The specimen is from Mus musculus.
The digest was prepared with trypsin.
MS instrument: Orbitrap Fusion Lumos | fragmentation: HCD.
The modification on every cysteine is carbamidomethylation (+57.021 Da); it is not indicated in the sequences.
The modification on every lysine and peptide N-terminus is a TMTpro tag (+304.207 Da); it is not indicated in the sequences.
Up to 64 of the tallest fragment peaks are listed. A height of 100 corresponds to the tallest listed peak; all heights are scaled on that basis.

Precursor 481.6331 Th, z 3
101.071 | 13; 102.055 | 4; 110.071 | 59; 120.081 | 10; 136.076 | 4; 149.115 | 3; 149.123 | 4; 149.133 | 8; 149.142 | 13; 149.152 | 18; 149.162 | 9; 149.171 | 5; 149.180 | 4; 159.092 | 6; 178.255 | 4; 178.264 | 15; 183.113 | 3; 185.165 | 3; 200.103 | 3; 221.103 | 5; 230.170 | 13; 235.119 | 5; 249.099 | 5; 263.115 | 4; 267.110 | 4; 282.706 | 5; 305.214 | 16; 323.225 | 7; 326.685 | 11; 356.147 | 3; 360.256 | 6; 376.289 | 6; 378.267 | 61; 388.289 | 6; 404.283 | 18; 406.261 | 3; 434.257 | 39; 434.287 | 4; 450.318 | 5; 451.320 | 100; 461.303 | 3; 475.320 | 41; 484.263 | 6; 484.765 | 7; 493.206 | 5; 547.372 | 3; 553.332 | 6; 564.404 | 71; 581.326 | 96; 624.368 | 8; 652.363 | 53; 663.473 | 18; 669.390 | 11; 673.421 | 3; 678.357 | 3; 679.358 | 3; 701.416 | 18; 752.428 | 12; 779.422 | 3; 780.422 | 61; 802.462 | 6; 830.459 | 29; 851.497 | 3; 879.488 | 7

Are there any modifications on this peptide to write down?
No.

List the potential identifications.
EFAQVIK
Probability: 98%
Other possibilities: none

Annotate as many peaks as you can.
y1: 451.320
y2: 564.404
y2(2+): 282.706
y3: 663.473
b1: 434.257
b2: 581.326
b3: 652.363
b4: 780.422
b5: 879.488
a1: 406.261
a2: 553.332
a3: 624.368
a4: 752.428
a5: 851.497
internal AQ: 200.103
imm Q: 101.071
imm E: 102.055
imm F: 120.081
whole tag: 305.214

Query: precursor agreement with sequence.
The error is -1.1 ppm, given a calculated m/z of 481.6336.

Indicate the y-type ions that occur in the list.
y1, y2 and y3.